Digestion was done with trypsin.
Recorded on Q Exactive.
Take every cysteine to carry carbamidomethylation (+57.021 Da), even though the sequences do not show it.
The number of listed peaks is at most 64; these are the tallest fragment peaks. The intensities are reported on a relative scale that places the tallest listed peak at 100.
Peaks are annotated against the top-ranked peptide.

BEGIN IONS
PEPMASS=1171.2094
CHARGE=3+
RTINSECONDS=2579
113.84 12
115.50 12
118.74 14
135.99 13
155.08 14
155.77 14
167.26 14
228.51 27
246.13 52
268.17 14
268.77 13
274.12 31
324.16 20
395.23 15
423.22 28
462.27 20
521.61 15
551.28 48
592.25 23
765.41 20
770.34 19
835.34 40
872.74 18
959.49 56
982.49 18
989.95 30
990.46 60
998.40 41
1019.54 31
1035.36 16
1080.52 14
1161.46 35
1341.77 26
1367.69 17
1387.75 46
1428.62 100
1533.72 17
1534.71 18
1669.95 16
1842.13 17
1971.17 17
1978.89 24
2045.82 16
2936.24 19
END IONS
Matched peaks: 592.25 (y4), 835.34 (y7), 998.40 (y8), 1161.46 (y9), 1428.62 (y12), 1978.89 (y17), 989.95 (y17²⁺), 274.12 (b2), 1533.72 (b15), 246.13 (a2), 268.17 (int GPL), 324.16 (int PPE), 423.22 (int PPEV), 462.27 (int PPGPL), 551.28 (int PPEVQ), 990.46 (y17²⁺ 13C), 1534.71 (b15 13C)
Interpretation: CLWDPPGPLSGPAGQPPEVQPGLYYGADEQCR
Confidence: 0.60
Also possible: none in contention
Neutral mass: 3510.606 Da